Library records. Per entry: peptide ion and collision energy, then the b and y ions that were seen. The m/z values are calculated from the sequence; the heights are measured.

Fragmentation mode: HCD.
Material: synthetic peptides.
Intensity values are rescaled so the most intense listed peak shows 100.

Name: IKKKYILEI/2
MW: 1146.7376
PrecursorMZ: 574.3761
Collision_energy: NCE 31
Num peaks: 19
132.102 32 y1
242.186 26 b2
261.145 18 y2
370.281 11 b3
374.229 7 y3
387.765 14 b6++
444.307 32 b7++
487.313 3 y4
498.376 8 b4
508.829 100 b8++
517.834 62 y8++
650.376 4 y5
661.440 22 b5
774.524 59 b6
778.471 22 y6
887.608 47 b7
906.566 88 y7
1016.650 27 b8
1034.661 22 y8

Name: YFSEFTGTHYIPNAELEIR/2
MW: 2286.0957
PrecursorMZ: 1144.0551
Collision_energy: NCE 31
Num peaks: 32
175.119 9 y1
288.203 15 y2
311.139 8 b2
398.171 4 b3
417.246 2 y3
527.214 4 b4
530.330 9 y4
659.372 3 y5
674.282 1 b5
677.859 5 y11++
730.409 3 y6
756.894 2 y13++
775.330 2 b6
807.418 6 y14++
844.452 3 y7
880.952 6 y15++
933.399 1 b8
941.505 100 y8
945.473 2 y16++
988.989 8 y17++
1054.589 29 y9
1062.523 3 y18++
1070.458 12 b9
1217.652 30 y10
1233.521 18 b10
1346.605 17 b11
1354.711 19 y11
1455.759 5 y12
1512.781 13 y13
1613.828 9 y14
1760.897 3 y15
1999.907 1 b17

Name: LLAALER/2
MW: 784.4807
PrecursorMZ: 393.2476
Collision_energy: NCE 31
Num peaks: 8
175.119 16 y1
227.175 13 b2
298.213 2 b3
304.162 3 y2
417.246 6 y3
488.283 18 y4
559.320 100 y5
672.404 19 y6

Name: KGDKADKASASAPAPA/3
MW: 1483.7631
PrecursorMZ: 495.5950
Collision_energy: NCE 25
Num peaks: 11
187.108 62 y2
258.145 22 y3
355.198 2 y4
486.759 1 b10++
530.275 4 b11++
565.794 13 b12++
614.320 86 b13++
615.310 10 b6
649.839 100 b14++
650.331 67 y14++
698.365 13 b15++

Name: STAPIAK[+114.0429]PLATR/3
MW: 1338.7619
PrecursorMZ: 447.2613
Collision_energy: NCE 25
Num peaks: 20
175.119 3 y1
189.087 17 b2
260.124 4 b3
276.167 3 y2
279.174 27 y5++
347.204 14 y3
357.177 3 b4
392.222 2 b7++
400.243 9 y6++
435.761 8 y7++
460.288 10 y4
470.261 3 b5
492.303 6 y8++
540.830 86 y9++
557.341 100 y5
576.348 37 y10++
783.436 4 b7
799.478 5 y6
870.516 20 y7
983.600 5 y8

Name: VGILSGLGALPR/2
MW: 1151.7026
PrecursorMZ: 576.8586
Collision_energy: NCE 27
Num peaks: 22
157.097 3 b2
175.119 2 y1
270.181 50 b3
272.172 20 y2
383.265 8 b4
385.256 10 y3
442.272 6 y9++
456.293 9 y4
470.297 6 b5
498.814 3 y10++
513.314 54 y5
527.319 9 b6
626.398 14 y6
640.403 6 b7
683.420 54 y7
697.424 2 b8
768.461 4 b9
770.452 100 y8
881.545 3 b10
883.536 47 y9
996.620 2 y10
1053.641 5 y11

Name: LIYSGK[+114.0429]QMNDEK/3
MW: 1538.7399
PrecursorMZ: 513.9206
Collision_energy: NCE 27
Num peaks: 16
147.113 6 y1
227.175 26 b2
276.155 14 y2
390.239 2 b3
391.182 5 y3
503.735 4 y7++
505.225 9 y4
532.245 19 y8++
575.761 28 y9++
636.266 17 y5
657.293 100 y10++
713.835 16 y11++
764.324 18 y6
1006.462 3 y7
1063.484 10 y8
1150.516 9 y9

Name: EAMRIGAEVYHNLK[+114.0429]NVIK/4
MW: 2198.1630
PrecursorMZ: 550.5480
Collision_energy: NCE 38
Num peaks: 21
147.113 100 y1
201.087 26 b2
260.197 63 y2
359.265 15 y3
365.189 9 b7++
473.308 40 y4
540.320 92 y8++
621.851 50 y9++
623.355 10 y15+++
658.334 23 b6
667.035 19 y16+++
671.385 33 y10++
715.446 34 y5
729.371 12 b7
735.907 33 y11++
771.425 13 y12++
799.936 20 y13++
828.530 33 y6
942.573 81 y7
1079.632 35 y8
1242.695 11 y9

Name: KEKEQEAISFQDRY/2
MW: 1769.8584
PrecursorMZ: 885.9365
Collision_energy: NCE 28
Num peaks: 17
182.081 27 y1
258.145 18 b2
338.182 45 y2
386.240 18 b3
515.282 18 b4
728.336 27 y5
757.368 100 y12++
772.384 27 b6
815.368 82 y6
821.889 45 y13++
843.421 27 b7
928.452 45 y7
956.505 55 b8
999.489 55 y8
1128.532 36 y9
1256.591 18 y10
1385.633 18 y11

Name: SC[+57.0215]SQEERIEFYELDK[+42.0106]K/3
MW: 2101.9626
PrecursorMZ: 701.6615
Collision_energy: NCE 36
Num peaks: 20
147.113 19 y1
248.070 35 b2
317.218 100 y2
335.102 2 b3
432.245 21 y3
439.177 2 b7++
545.329 24 y4
674.372 15 y5
691.869 4 y10++
756.391 4 y11++
820.912 10 y12++
837.435 12 y6
877.347 2 b7
884.941 6 y13++
928.457 26 y14++
984.504 9 y7
1113.546 2 y8
1119.474 8 b9
1226.630 2 y9
1266.542 2 b10

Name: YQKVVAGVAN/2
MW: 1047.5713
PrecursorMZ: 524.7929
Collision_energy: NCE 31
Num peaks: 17
133.061 100 y1
204.098 82 y2
292.129 25 b2
360.188 3 y4
373.713 5 b7++
420.224 8 b3
423.248 9 b8++
431.225 10 y5
458.766 3 b9++
519.293 30 b4
530.293 5 y6
618.361 17 b5
689.398 14 b6
746.420 37 b7
757.457 20 y8
845.488 34 b8
916.525 19 b9

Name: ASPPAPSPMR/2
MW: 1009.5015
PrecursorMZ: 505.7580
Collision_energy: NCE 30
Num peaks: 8
175.119 1 y1
294.152 3 y5++
378.197 10 y7++
426.723 100 y8++
587.297 11 y5
658.334 4 y6
755.387 19 y7
852.440 3 y8

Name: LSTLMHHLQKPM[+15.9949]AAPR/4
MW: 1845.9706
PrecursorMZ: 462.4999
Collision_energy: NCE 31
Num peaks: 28
175.119 3 y1
201.123 20 b2
272.172 5 y2
302.171 4 b3
329.671 60 y6++
388.882 18 y10+++
393.718 17 y7++
414.246 19 y4
434.568 56 y11+++
457.747 6 y8++
478.248 32 y12+++
478.585 22 b12+++
514.289 29 y9++
515.943 33 y13+++
549.625 42 y14+++
561.281 17 y5
578.636 100 y15+++
582.819 84 y10++
595.329 15 b10++
651.348 40 y11++
658.334 54 y6
716.869 23 y12++
717.373 17 b12++
773.411 13 y13++
786.429 5 y7
820.413 6 b7
914.488 16 y8
1027.572 6 y9

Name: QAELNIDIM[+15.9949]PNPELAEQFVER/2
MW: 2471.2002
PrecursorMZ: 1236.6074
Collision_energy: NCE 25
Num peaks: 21
175.119 3 y1
304.162 3 y2
329.146 3 b3
403.230 3 y3
550.298 3 y4
556.273 10 b5
669.357 13 b6
678.357 10 y5
784.384 10 b7
807.400 10 y6
878.437 16 y7
897.468 10 b8
991.521 6 y8
1015.996 3 y17++
1044.503 16 b9
1137.060 13 y19++
1217.616 29 y10
1428.712 100 y12
1575.747 39 y13
1688.831 10 y14
1803.858 26 y15